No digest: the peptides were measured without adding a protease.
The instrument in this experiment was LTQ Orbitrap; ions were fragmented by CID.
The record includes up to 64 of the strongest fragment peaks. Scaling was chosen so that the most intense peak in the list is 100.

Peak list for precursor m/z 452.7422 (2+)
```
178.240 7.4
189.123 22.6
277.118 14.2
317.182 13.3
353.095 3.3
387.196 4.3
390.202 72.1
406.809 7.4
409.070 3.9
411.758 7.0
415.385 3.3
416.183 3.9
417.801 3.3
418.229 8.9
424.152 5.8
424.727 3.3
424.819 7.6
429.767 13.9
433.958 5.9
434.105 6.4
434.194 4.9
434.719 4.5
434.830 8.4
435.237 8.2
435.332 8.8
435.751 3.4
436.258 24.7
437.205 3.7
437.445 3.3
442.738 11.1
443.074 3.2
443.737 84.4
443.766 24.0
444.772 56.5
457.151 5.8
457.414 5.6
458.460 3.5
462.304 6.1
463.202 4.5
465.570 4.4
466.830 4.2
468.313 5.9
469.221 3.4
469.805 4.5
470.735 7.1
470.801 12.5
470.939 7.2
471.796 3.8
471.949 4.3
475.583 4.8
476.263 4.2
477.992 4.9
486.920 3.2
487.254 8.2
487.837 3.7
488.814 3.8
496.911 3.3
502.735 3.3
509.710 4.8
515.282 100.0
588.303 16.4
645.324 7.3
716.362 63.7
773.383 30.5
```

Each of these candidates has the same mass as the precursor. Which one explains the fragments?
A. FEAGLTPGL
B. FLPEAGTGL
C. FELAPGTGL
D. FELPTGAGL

Answer D: FELPTGAGL.

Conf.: almost certain, 99%
Peak annotations: {"189.123": "y(2)", "317.182": "y(4)", "418.229": "y(5)", "515.282": "y(6)", "277.118": "b(2)", "390.202": "b(3)", "487.254": "b(4)", "588.303": "b(5)", "645.324": "b(6)", "716.362": "b(7)", "773.383": "b(8)", "443.737": "parent-H2O++"}